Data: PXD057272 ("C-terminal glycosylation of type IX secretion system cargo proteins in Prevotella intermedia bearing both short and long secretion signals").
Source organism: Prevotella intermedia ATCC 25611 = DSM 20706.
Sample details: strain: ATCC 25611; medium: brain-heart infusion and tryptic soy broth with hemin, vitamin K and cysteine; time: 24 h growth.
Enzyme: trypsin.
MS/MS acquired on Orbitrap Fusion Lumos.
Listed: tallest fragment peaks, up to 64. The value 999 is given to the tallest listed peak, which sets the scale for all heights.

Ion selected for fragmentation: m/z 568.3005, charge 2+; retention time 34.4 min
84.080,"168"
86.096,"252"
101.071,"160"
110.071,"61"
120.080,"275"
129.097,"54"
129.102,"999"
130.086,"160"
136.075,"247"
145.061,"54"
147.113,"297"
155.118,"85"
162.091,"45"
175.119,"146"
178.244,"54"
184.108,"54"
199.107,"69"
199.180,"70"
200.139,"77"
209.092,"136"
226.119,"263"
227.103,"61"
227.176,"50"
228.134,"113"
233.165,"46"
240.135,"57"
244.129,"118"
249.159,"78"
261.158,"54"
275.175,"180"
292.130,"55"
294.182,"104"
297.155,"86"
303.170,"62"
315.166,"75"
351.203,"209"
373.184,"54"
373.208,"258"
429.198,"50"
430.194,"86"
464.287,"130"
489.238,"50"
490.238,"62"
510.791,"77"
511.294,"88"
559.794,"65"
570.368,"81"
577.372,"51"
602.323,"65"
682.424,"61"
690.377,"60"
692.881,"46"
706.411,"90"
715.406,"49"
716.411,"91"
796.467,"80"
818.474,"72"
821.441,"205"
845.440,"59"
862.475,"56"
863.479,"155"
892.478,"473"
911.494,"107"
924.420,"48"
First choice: DKADEILGFK
ID confidence: confident
Molecular formula: C51H82N12O17; Precursor error: -5.0 ppm; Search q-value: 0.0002; Source protein: Malonyl CoA-acyl carrier protein transacylase (fabD, A0A0H5B1Y7); Measured neutral mass: 1134.586 Da; Residues the ladder does not order: none
Assigned peaks: 147.11 [y1], 294.18 [y2], 351.20 [y3], 464.29 [y4], 577.37 [y5], 706.41 [y6], 821.44 [y7], 892.48 [y8], 510.79 [y9(2+)], 244.13 [b2], 315.17 [b3], 430.19 [b4], 129.10 [y1-H2O], 130.09 [y1-NH3], 226.12 [b2-H2O], 227.10 [b2-NH3], 297.16 [b3-H2O], 559.79 [precursor-NH3(2+)], 429.20 [int. ADEI], 84.08 [imm(K-NH3)], 86.10 [imm(L/I)], 120.08 [imm(F)], 511.29 [y9(2+) isotope]